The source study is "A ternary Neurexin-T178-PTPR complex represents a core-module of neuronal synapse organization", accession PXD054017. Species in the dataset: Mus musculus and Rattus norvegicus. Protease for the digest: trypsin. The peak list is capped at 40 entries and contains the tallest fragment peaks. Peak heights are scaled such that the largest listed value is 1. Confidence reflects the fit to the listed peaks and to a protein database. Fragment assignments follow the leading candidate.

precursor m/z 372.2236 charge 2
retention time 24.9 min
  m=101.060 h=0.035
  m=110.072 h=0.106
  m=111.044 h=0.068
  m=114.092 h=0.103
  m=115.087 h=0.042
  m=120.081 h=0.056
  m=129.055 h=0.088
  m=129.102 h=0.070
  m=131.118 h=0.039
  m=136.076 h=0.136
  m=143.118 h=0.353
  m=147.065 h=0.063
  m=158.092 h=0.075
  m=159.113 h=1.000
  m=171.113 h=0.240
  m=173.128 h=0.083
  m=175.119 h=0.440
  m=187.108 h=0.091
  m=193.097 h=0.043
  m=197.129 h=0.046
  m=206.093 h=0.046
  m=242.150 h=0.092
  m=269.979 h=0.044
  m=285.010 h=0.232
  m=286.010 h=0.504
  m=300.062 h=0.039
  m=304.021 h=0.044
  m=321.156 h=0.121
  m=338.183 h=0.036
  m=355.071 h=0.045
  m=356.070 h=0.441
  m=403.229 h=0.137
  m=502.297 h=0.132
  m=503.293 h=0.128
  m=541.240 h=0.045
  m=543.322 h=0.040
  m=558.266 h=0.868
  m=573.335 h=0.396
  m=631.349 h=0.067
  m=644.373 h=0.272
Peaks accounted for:
ion	m/z
y1 +R	175.119
y3 +ID	403.229
y4 +V	502.297
y5 +A	573.335
y6 +A	644.373
b2 +VA	171.113
b3 +A	242.150
y1-NH3	158.092
a2	143.118
Candidates: {"VAAVIDR": "98%"}
Mods: none
Formula: C32H58N10O10
Calculated mass: 742.4337 Da
Precursor error: -1.5 ppm
Backbone bonds with an ion: 5 of 6
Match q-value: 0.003
From protein: hyaluronoglucosaminidase (Cemip2, A0A0G2JZA7)
Residues: 770-776
Organism: Rattus norvegicus
Precursor neutral mass: 742.433 Da
Residues whose order the peaks leave open: I5-D6